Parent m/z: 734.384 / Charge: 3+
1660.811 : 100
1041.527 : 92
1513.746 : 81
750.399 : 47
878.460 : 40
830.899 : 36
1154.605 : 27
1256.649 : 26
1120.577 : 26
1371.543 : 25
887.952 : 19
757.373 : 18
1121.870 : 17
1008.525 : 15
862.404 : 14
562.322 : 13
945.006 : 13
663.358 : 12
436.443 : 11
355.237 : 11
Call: VSGAILFEETLYQSTTEGKK [90%]
PTMs: none | Share of listed intensity explained: 74% | Cleavages seen: 8 of 19 | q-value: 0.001 | Neutral mass: 2200.130 Da | Peptide ends: one end was not made by the enzyme
Fragment matches: {"1660.811": "y14", "1041.527": "y9", "1513.746": "y13", "750.399": "y7", "878.460": "y8", "830.899": "y14²⁺", "1154.605": "y10", "757.373": "y13²⁺", "562.322": "y5", "663.358": "y6", "355.237": "internal GAIL"}

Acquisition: Sample origin: Arabidopsis thaliana. Sample details: strain: Col-0; time: 2.5 weeks growth; medium: soil, 16 hour photoperiod. Peptides were produced with trypsin as the protease. The peptides were measured on Q Exactive.